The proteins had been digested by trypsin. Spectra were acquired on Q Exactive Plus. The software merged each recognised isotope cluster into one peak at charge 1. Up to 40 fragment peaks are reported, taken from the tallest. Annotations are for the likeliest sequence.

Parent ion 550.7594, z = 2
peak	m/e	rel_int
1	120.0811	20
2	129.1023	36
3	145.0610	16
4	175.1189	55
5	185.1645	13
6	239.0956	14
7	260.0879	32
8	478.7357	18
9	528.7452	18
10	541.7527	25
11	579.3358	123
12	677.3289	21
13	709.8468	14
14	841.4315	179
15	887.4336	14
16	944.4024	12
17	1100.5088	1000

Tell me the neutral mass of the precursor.
In daltons, 1099.504, from (m/z − 1.00728) × 2.

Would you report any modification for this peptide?
None.

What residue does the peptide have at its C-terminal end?
That is arginine (R).

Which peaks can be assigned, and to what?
{"y1+": 175.1189, "y4+": 579.3358, "y6+": 841.4315, "y7++": 478.7357, "b2+": 145.0610, "b3+": 260.0879, "precursor-H2O++": 541.7527, "precursor+": 1100.5088, "imm. F": 120.0811}

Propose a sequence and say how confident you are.
SGDFDTFRR
Probability correct: 0.99

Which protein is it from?
Transcription termination/antitermination protein NusA (nusA, P0AFF8), residues 53 to 61.

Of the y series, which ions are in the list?
y1, y4, y6 and y7.

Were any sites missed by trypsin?
The peptide has 1, after R8.